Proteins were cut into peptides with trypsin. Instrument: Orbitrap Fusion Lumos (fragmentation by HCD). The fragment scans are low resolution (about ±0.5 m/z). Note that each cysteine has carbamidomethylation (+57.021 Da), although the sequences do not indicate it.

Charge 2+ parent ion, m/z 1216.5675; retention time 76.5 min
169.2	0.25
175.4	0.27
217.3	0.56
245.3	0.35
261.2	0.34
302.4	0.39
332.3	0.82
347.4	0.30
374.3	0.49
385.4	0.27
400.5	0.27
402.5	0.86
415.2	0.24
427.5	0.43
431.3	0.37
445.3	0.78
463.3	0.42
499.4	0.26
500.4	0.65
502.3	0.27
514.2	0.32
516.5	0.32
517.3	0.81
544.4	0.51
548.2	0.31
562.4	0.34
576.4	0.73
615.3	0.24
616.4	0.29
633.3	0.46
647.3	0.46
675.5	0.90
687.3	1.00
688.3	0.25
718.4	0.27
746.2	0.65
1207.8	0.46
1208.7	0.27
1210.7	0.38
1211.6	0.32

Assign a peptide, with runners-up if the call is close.
- IMEAMVASPECLSYYGLDNIR - 99%

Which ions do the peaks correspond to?
175.4 y1, 217.3 a2, 245.3 b2, 374.3 b3, 385.4 y3-NH3, 402.5 y3, 445.3 b4, 499.4 y4-H2O, 517.3 y4, 576.4 b5, 675.5 b6, 687.3 y11²⁺ or y6, 718.4 a7, 1207.8 precursor-H2O²⁺

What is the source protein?
Secretoglobin family 2B member 20 (Scgb2b20, Q9JI02), residues 80 to 100; the same sequence is also encoded elsewhere (other genes: 1).